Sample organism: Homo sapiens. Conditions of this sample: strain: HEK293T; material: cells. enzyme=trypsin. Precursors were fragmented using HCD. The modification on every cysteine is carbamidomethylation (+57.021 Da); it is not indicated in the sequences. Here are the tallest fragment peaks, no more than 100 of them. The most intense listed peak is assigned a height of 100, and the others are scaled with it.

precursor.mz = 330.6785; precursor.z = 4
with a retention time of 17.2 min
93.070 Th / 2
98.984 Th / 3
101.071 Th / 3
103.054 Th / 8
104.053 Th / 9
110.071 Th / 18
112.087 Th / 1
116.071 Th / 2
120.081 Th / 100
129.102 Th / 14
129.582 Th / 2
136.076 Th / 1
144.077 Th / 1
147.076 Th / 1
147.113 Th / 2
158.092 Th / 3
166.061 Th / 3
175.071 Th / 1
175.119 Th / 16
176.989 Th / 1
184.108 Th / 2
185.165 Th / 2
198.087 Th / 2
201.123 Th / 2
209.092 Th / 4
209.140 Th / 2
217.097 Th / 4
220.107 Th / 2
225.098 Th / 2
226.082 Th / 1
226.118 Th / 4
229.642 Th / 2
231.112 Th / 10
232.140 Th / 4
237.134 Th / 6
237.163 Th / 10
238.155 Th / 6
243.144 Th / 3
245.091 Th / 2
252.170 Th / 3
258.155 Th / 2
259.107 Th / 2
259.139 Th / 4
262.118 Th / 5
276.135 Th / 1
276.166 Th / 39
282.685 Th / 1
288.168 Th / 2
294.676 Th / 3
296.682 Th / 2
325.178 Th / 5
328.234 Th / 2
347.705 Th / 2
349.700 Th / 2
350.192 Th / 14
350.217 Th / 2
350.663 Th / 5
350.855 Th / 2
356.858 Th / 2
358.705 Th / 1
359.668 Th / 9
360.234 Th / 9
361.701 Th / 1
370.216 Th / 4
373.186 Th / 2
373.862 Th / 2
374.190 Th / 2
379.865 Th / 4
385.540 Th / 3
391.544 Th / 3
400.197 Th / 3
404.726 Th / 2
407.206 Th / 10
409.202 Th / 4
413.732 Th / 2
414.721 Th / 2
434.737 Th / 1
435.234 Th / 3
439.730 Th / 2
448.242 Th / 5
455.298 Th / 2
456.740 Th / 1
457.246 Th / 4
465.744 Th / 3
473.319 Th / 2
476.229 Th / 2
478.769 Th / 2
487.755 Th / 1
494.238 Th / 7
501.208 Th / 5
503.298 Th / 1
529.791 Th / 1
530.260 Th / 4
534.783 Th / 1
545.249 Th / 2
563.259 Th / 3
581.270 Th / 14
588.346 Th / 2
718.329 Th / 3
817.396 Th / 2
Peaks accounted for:
120.081: immonium F
276.166: y2
110.071: immonium H
175.119: y1
581.270: y5
407.206: y3
359.668: y6^2
104.053: immonium M
494.238: y4
237.134: internal VH
350.663: y6-18^2
262.118: b2
448.242: b8-18^2
409.202: y7^2
457.246: b8^2
370.216: b6^2
259.139: y2-17
563.259: y5-18
400.197: y7-18^2
158.092: y1-17
465.744: y8^2
391.544: y10^3
718.329: y6
243.144: b4-18^2
817.396: y7
413.732: b7^2
404.726: b7-18^2
129.582: y2-18^2
245.091: b2-17
455.298: internal NKIV
225.098: internal HS
373.186: b3-17
258.155: y2-18
350.217: internal IVH
476.229: y4-18
209.140: internal VH-28
175.071: internal SS
112.087: immonium R-17
529.791: y9^2
147.076: internal SS-28
456.740: y8-18^2
503.298: b4
361.701: b6-17^2
First choice: FNKIVHSSMTR 99%
PTMs: none
Chemical formula: C57H94N18O16S
Theoretical neutral mass: 1318.6816 Da
Precursor error: +2.5 ppm
Species: Homo sapiens